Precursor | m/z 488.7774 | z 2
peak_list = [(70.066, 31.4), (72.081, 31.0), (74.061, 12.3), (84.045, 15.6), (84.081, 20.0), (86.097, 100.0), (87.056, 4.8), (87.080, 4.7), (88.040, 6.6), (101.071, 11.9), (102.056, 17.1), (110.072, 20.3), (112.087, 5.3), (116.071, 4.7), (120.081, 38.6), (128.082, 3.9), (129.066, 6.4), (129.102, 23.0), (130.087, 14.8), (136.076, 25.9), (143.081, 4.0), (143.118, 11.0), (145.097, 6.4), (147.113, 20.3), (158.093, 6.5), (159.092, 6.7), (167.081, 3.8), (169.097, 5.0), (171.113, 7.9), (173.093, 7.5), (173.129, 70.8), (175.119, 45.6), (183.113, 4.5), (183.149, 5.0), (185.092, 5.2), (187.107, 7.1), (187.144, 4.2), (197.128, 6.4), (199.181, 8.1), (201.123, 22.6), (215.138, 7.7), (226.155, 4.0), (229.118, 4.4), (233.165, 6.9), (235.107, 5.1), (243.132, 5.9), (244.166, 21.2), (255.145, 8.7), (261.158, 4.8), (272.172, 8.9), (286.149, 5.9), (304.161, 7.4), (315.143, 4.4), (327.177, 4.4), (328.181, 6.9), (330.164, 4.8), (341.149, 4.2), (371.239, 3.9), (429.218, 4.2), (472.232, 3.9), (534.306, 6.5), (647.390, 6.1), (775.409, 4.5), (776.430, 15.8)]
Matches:
1. TVELYVPR: 99%
PTMs: none
Elemental formula: C45H73N11O13
Intensity explained: 57%
Cleavages seen: 6 of 7
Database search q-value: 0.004
Organism: Caenorhabditis elegans
Neutral mass: 975.540 Da
Peaks accounted for: 175.12 = y1; 272.17 = y2; 371.24 = y3; 534.31 = y4; 647.39 = y5; 776.43 = y6; 201.12 = b2; 330.16 = b3; 158.09 = y1-NH3; 255.15 = y2-NH3; 183.11 = b2-H2O; 74.06 = a1; 173.13 = a2; 197.13 = int VP; 215.14 = int EL-CO; 229.12 = int VE; 243.13 = int EL; 70.07 = imm(P); 72.08 = imm(V); 84.05 = imm(E-H2O); 86.10 = imm(L/I); 102.06 = imm(E); 112.09 = imm(R-NH3); 136.08 = imm(Y)

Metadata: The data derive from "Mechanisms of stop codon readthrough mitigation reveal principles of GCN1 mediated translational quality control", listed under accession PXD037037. The study's record names Caenorhabditis elegans and Homo sapiens. Cleavage enzyme: trypsin. Fragment spectra were generated by HCD and measured on Q Exactive HF.